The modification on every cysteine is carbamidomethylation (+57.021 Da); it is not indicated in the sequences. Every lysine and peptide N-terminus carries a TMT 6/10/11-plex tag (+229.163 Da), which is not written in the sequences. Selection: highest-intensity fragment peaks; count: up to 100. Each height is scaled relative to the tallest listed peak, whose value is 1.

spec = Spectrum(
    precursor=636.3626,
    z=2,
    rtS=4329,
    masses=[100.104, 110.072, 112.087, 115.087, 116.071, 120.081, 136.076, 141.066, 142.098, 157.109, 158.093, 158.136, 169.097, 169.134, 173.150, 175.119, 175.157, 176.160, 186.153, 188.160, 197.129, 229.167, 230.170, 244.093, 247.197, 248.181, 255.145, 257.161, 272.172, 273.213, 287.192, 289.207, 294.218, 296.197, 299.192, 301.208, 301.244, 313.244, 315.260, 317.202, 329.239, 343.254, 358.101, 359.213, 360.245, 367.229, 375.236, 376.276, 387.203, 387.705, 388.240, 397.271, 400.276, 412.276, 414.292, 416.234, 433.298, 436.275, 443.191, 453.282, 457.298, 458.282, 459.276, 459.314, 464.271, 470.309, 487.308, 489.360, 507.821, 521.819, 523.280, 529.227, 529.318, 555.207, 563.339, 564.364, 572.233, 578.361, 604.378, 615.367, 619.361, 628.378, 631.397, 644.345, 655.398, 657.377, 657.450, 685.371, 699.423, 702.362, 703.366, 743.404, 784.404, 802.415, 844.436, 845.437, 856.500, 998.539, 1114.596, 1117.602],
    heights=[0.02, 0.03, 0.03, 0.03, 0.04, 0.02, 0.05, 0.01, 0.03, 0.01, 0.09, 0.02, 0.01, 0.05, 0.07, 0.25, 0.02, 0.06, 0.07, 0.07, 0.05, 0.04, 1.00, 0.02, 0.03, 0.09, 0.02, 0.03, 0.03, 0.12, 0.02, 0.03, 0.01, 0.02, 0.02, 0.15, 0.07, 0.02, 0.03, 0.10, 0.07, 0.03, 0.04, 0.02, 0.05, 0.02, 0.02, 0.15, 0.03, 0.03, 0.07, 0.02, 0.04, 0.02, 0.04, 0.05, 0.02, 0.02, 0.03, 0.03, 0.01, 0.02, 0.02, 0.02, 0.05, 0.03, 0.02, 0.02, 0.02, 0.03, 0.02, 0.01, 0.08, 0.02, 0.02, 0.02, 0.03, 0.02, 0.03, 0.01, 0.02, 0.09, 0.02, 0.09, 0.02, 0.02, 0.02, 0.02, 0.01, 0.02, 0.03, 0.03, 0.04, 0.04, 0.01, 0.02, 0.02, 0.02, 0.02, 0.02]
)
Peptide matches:
1. ALDDASPVVR, 0.99
Mods: only the fixed ones
Molecular formula: C52[13C]4H95N14[15N]O18
Calculated mass: 1270.7084 Da
Backbone bonds with an ion: 7 of 9
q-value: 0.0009
Protein: Uncharacterized protein (EHUX00137_LOCUS7524, A0A7S3W3E4)
Location: 231-240
Organism: Emiliania huxleyi
Measured neutral mass: 1270.711 Da
Order not fixed by the main ion series: A5-S6, P7-V8
Interpreted peaks: 230.17 = whole tag | 175.12 = y1 | 301.21 = b1 | 273.21 = a1 | 628.38 = y6 | 644.35 = b4 | 158.09 = y1-NH3 | 529.32 = b3 | 784.40 = b6-H2O | 802.42 = b6 | 414.29 = b2 | 453.28 = y4-NH3 | 112.09 = imm R-NH3 | 743.40 = y7 | 470.31 = y4 | 257.16 = y2-NH3 | 296.20 = internal PVV | 998.54 = b8 | 157.11 = y1-H2O

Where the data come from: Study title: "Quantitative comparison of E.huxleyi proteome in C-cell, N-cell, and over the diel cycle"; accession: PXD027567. Species of origin: Emiliania huxleyi. Peptides were produced with trypsin as the protease. The fragmentation method was HCD, and the measurements were made on Q Exactive HF.